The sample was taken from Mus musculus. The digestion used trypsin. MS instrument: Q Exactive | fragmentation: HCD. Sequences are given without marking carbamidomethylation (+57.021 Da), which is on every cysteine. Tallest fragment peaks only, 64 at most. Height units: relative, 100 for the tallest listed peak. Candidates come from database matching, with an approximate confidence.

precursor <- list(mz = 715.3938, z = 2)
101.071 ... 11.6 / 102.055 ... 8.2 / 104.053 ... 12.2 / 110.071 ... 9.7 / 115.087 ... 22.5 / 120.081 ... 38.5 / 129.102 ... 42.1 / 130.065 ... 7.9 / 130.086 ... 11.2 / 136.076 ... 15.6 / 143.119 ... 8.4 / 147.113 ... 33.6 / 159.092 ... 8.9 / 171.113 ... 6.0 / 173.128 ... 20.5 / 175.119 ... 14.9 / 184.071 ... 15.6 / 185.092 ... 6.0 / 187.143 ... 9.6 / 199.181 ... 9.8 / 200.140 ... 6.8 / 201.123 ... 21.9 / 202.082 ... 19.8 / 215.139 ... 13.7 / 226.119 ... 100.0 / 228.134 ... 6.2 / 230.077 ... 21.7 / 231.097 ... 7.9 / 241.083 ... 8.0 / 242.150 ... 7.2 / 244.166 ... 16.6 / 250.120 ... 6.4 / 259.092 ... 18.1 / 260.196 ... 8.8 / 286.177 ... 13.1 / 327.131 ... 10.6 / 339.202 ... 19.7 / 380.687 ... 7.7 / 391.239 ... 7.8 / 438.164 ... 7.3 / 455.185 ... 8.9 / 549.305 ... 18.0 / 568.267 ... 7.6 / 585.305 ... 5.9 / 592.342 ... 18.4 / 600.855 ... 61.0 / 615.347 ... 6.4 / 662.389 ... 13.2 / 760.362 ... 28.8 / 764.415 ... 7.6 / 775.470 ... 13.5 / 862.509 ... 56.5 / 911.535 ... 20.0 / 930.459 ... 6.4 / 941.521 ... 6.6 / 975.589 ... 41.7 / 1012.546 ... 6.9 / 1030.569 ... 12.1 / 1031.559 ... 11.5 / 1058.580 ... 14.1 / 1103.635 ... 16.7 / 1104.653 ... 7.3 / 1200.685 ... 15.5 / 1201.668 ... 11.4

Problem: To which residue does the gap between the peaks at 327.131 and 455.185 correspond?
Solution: The gap comes to 128.054. The residue that fits is glutamine (Q), residue mass 128.059.

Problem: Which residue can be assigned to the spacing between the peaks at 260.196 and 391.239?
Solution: They sit 131.043 apart, and that matches methionine (M) (residue mass 131.040).

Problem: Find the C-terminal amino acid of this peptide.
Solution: It is lysine (K).

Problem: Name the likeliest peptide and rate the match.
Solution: NDPQLSLISAMIK
Certainty: 0.99
Runners-up: nothing close

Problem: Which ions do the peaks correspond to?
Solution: immonium Q 101.071; immonium M 104.053; y(1)-H2O 129.102; y(1)-NH3 130.086; y(1) 147.113; a(2) 202.082; b(2) 230.077; y(2) 260.196; b(3) 327.131; internal PQL 339.202; y(3) 391.239; b(4)-NH3 438.164; b(4) 455.185; y(5) 549.305; b(5) 568.267; y(11)-NH3 2+ 592.342; y(11) 2+ 600.855; y(6) 662.389; y(7) 775.470; y(8) 862.509; y(9) 975.589; y(10) 1103.635; y(11) 1200.685